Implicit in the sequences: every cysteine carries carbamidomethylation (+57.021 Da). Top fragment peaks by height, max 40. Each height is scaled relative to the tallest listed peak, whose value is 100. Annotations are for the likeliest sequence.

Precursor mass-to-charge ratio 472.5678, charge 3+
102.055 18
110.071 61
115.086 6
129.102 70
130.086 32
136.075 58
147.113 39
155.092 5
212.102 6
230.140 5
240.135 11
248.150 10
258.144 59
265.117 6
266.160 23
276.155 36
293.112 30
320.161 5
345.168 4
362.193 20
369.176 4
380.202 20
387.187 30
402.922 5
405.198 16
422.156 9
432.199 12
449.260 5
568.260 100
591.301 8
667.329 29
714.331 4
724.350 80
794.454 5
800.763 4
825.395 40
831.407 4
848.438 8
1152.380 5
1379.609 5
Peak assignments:
147.113  y1 +K
276.155  y2 +E
405.198  y3 +E
568.260  y4 +Y
667.329  y5 +V
724.350  y6 +G
825.395  y7 +T
266.160  b2 +HK
380.202  b3 +N
591.301  b5 +PN
848.438  b8 +TGV
129.102  y1-H2O
130.086  y1-NH3
258.144  y2-H2O
387.187  y3-H2O
248.150  b2-H2O
362.193  b3-H2O
831.407  b8-NH3
212.102  int(NP)
265.117  int(YE-CO)
293.112  int(YE)
320.161  int(GVY)
422.156  int(YEE)
102.055  imm. E
110.071  imm. H
136.075  imm. Y
Best match: HKNPNTGVYEEK
Est. probability: 99%
PTMs: none | Mass error: -1.8 ppm | Matched intensity: 91% | Bond coverage: 9 of 11 | From protein: SmIrV1 protein (Q04702) | Organism: Schistosoma mansoni | Stretches of unproven order: H1-K2, P4-N5

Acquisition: Sample species: Schistosoma mansoni. Recorded for this sample: material: esophageal fragment of adult worm; time: adult, 45 days after mouse infection. The protease used was trypsin. Data acquired on Q Exactive HF.